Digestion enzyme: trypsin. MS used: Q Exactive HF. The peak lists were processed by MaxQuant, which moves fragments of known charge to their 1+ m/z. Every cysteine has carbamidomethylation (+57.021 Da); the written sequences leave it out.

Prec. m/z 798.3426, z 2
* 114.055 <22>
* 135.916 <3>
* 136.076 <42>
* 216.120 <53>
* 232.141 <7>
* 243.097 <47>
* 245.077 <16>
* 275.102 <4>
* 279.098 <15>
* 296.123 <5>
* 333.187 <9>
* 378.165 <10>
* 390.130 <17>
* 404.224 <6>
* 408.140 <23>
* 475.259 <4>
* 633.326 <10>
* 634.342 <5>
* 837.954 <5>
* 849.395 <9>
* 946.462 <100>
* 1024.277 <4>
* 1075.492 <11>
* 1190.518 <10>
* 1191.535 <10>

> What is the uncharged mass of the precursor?
Computed: 1594.671 Da. Method: (m/z − 1.00728) × 2.

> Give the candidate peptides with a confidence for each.
(+42.01)-AEYDEPSEGTAATGR
Reliability: 99%
Other candidates: none

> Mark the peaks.
114.055	b1
136.076	imm Y
232.141	y2
243.097	b2
245.077	int(DE)
279.098	int(YD)
333.187	y3
378.165	a3
390.130	int(EYD-H2O)
404.224	y4
408.140	int(EYD)
475.259	y5
633.326	y7
849.395	y9
946.462	y10
1075.492	y11
1190.518	y12